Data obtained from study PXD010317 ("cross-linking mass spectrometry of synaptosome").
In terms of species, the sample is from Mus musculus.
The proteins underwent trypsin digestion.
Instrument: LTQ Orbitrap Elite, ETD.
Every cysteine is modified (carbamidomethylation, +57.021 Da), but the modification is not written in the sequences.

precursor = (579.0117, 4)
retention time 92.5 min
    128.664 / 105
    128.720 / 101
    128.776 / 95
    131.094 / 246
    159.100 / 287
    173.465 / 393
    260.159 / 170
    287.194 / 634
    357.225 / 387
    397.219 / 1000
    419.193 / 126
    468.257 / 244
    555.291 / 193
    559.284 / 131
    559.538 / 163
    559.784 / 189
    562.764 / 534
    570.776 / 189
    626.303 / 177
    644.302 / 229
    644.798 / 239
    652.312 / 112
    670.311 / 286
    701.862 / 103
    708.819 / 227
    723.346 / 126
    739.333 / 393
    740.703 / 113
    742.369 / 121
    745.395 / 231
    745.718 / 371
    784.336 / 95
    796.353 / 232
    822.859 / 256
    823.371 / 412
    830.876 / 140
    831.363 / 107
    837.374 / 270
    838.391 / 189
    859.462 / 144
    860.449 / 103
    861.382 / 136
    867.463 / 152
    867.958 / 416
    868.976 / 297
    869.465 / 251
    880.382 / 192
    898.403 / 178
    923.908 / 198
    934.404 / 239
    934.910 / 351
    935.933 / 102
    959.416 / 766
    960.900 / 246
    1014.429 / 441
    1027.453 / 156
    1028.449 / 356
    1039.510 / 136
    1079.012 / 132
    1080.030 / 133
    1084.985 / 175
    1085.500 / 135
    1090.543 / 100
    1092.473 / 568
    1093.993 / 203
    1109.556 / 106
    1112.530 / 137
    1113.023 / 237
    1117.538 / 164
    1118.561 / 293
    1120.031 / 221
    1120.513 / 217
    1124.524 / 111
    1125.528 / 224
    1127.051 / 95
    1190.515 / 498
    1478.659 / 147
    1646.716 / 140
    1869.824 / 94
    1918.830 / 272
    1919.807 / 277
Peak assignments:
131.09 z1+
287.19 z2+
723.35 z5+
837.37 z6+
419.19 z6++
1124.52 z9+
562.76 z9++
644.30 z10++
708.82 z11++
822.86 z13++
880.38 z14++
923.91 z15++
959.42 z16++
260.16 c2+
397.22 c3+
468.26 c4+
555.29 c5+
670.31 c6+
898.40 c8+
1027.45 c9+
1190.52 c10+
739.33 c13++
796.35 c14++
934.40 c16++
1014.43 c17++
1092.47 c18++
838.39 z6+H+
1125.53 z9+H+
1918.83 z16+H+
644.80 z10++ 13C
934.91 c16++ 13C
ID: ELHASDMPEYSVTNEFCRK, almost certain
Modifications: only the fixed ones | Molecular formula: C98H149N27O34S2 | Error: -1.1 ppm | Explained intensity: 51% | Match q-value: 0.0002 | Protein: Dedicator of cytokinesis protein 10 (Dock10, Q8BZN6) | Protein positions: 1132-1150 | Protein's organism: Mus musculus | Measured neutral mass: 2312.018 Da